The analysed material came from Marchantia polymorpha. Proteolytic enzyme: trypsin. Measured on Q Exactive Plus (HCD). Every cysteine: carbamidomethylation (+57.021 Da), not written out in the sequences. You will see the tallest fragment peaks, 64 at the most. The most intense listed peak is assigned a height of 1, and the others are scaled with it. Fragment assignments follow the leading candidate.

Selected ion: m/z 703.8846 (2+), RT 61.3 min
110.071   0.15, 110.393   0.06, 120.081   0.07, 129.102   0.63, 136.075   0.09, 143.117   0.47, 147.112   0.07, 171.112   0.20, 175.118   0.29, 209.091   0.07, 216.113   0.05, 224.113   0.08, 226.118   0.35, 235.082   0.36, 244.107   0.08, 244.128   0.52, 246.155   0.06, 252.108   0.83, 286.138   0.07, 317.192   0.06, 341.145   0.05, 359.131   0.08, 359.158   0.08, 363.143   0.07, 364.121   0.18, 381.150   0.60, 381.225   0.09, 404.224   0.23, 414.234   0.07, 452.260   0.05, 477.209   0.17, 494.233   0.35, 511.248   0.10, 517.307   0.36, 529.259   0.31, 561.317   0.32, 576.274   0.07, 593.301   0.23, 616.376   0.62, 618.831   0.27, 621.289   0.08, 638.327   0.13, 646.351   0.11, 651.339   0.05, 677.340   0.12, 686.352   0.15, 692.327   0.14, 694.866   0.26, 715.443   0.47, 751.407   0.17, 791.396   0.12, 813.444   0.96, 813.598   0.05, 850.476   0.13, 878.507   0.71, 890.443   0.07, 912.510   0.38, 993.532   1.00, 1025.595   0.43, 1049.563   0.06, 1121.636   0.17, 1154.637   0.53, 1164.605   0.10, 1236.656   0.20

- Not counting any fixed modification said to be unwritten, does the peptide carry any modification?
  No.

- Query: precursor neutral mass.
  1405.755 Da, calculated as (m/z − 1.00728) × 2.

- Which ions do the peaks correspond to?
  136.075 [immonium Y], 143.117 [a2], 171.112 [b2], 175.118 [y1], 244.128 [internal DK], 246.155 [y2], 286.138 [b3], 317.192 [y3], 359.158 [internal DKD], 404.224 [y4], 414.234 [b4], 511.248 [b5-H2O], 517.307 [y5], 529.259 [b5], 561.317 [y10²⁺], 616.376 [y6], 618.831 [y11²⁺], 692.327 [b6], 715.443 [y7], 791.396 [b7], 878.507 [y8], 993.532 [y9], 1121.636 [y10], 1236.656 [y11]

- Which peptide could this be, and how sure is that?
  {"GIDKDYVVLSAAR": "99%"}
Likely also present: GWDAQVLGEAPHK (2+), giving 147.112 [y1], 244.107 [b2], 359.131 [b3], 381.225 [y3], 452.260 [y4], 638.327 [y6], 751.407 [y7], 850.476 [y8]